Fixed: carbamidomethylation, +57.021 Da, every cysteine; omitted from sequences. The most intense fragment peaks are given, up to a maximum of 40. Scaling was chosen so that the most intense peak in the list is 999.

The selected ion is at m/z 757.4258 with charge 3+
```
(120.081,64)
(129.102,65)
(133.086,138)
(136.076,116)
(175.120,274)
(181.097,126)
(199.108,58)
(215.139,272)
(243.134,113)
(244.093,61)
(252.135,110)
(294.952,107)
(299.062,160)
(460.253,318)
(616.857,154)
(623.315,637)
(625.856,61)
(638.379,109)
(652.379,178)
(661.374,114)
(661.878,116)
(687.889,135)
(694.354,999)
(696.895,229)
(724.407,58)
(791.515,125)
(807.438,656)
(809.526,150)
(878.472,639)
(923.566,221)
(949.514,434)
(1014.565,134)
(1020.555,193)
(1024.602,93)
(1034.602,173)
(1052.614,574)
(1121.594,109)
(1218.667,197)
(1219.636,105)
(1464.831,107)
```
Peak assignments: immonium Y 136.076, y1 175.120, y4 460.253, y5 623.315, b13-H2O++ 652.379, y6 694.354, y7 807.438, y8 878.472, y9 949.514, y10 1020.555, y11 1121.594
Likeliest peptide: GLKVLPIIN[Deamidated]EATAAAIAYGLDR (medium) / GLKVLPIINEATAAAIAYGLDR isolated at M+1 (very low)
The extra dalton could be deamidation or an isotope peak.
Organism: Homo sapiens
Observed mass: 2269.256 Da

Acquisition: Sample organism: Homo sapiens. Fragmentation | HCD.